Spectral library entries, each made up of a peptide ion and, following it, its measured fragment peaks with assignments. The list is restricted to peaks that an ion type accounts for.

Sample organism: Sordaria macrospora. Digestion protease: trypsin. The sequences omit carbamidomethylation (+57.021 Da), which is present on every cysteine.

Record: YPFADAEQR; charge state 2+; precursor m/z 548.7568
84.045	2 = immonium E-18
101.071	1 = immonium Q
102.055	2 = immonium E
120.081	23 = immonium F
136.076	61 = immonium Y
175.119	10 = y1
191.118	4 = int. FA-28
217.133	41 = int. PF-28
219.114	3 = int. FA
233.129	37 = a2
245.128	23 = int. PF
261.124	21 = b2
286.151	3 = y2-17
303.177	24 = y2
316.166	11 = int. PFA
390.178	2 = b3-18
408.190	3 = b3
431.193	5 = int. PFAD
432.220	6 = y3
467.224	35 = y8^2
479.227	2 = b4
503.258	39 = y4
618.286	38 = y5
689.320	82 = y6
819.357	1 = y7-17
836.388	100 = y7
933.440	19 = y8
Confidence: 99%

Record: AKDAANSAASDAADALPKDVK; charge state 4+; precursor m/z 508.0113
143.081	7 = int. AA
147.113	26 = y1
159.077	22 = int. SA
187.071	22 = int. DA
203.066	16 = int. SD
226.155	18 = int. PK
246.181	65 = y2
256.093	15 = int. ASD-18
258.108	19 = int. DAA
274.103	34 = int. ASD
329.145	6 = int. AADA
341.181	24 = int. PKD
345.140	12 = int. AASD
361.209	10 = y3
386.203	7 = b4
439.228	6 = b5-18
440.253	16 = int. PKDV
457.239	16 = b5
471.288	7 = y4-18
554.254	10 = b6-17
571.281	10 = b6
586.356	100 = y5
640.307	44 = b7-18
641.296	23 = b7-17
658.314	40 = b7
699.443	19 = y6
711.340	14 = b8-18
712.331	10 = b8-17
722.343	12 = b16^2
729.349	11 = b8
770.477	26 = y7
885.503	48 = y8
956.541	45 = y9
1027.569	29 = y10
1229.633	27 = y12
1300.675	22 = y13
Confidence: 99%

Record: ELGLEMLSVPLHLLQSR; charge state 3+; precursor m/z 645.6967
159.112	2 = int. SV-28
187.106	2 = int. SV
197.128	5 = int. VP
215.138	23 = a2
225.124	10 = b2-18
243.135	8 = b2
261.092	2 = int. EM
300.154	12 = b3
332.161	3 = int. MLS
377.222	9 = y6^2
395.228	5 = b4-18
482.292	25 = y8^2
503.295	6 = y4
524.267	9 = b5-18
531.825	3 = y9^2
616.378	4 = y5
631.875	3 = y11^2
697.407	3 = y12^2
753.433	10 = y6
761.917	4 = y13^2
963.570	100 = y8
1149.672	19 = y10
1262.758	5 = y11
Confidence: 99%